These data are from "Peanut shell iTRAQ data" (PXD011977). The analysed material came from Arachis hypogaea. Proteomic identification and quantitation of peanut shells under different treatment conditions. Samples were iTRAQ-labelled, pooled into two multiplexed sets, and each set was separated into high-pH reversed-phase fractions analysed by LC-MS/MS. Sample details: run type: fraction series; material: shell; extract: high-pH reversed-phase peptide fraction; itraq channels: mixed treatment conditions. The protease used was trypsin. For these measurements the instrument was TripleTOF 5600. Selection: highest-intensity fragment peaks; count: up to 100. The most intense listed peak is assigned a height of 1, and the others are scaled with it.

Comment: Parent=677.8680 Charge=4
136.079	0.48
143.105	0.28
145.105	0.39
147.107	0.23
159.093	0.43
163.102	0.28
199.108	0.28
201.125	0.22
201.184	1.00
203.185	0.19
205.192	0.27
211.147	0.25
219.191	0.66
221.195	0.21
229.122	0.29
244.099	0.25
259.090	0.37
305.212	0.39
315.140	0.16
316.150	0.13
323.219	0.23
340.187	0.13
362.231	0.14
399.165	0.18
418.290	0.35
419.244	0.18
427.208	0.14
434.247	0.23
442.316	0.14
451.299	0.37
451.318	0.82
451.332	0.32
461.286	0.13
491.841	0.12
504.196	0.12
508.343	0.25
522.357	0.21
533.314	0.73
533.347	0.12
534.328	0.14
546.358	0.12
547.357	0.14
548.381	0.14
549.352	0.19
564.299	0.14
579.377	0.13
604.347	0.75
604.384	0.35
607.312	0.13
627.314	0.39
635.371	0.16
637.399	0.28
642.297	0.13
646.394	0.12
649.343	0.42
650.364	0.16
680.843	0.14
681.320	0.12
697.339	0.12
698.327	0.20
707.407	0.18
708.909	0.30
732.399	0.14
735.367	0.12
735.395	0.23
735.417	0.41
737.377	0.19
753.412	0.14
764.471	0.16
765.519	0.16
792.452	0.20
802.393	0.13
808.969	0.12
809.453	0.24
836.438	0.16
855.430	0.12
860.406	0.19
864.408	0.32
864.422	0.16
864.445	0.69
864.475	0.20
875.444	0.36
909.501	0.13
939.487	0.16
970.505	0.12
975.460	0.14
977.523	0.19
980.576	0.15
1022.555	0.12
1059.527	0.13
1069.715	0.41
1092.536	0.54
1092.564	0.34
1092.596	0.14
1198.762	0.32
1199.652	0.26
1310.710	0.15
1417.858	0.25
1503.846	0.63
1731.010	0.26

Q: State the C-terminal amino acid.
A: That is lysine (K).

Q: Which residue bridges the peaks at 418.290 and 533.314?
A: Gap of 115.024 observed, consistent with residue mass 115.027 for aspartate (D).

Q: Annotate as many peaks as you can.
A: 451.318 y1 | 604.347 b3 | 533.314 b2 | 864.445 b5 | 1503.846 y8 | 1069.715 y4 | 305.212 intact tag | 418.290 b1 | 1092.564 b7 | 1198.762 y5 | 708.909 y7++ | 735.395 b4 | 977.523 b6 | 707.407 a4 | 836.438 a5 | 442.316 y2++ | 316.150 int. DLS | 491.841 y3++ | 808.969 y9++

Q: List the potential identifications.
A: [iTRAQ8plex]-LDAMELDLSSMESVK[iTRAQ8plex]K[iTRAQ8plex] (99%)

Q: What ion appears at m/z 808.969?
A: m/z 808.969 corresponds to y9++, i.e. the last 9 residues (LSSMESVKK), charge 2+.

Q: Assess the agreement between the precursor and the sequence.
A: We calculate m/z 677.8799, so the error is -17.5 ppm.

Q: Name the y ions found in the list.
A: y1, y2, y3, y4, y5, y7, y8 and y9.

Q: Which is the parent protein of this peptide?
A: Short-chain dehydrogenase TIC 32 (Ahy_A09g042502, A0A445BG39), residues 82 to 97; number of other genes with the same peptide: 1.